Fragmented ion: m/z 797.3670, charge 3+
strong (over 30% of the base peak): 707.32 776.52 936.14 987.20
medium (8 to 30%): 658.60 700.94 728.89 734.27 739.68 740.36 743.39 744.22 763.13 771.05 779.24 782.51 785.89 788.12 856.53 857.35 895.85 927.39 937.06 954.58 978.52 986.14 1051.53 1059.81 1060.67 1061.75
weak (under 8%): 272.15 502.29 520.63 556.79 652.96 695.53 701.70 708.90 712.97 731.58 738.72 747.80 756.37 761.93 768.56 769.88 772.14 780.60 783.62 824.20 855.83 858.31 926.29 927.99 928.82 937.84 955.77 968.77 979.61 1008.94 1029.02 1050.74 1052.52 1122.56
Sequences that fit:
1. GDVFTC(cam)SVM(ox)HEALHNHYTQK	weak, 40%
Measured neutral mass: 2389.079 Da
Peak labels:
* 707.32 = y(17) 3+
* 936.14 = y(15) 2+
* 740.36 = y(18) 3+
* 1059.81 = y(17) 2+
* 927.39 = y(7)
* 763.13 = y(12) 2+
* 855.83 = y(14) 2+
* 272.15 = b(3)
* 502.29 = b(5)-H2O

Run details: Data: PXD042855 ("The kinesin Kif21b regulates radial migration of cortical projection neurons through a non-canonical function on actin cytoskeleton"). This sample is of Mus musculus origin. Peptides were produced with trypsin as the protease. Instrument = Orbitrap Exploris 480; fragmentation = CID. Low-resolution MS/MS; allow 0.5 m/z on fragment masses.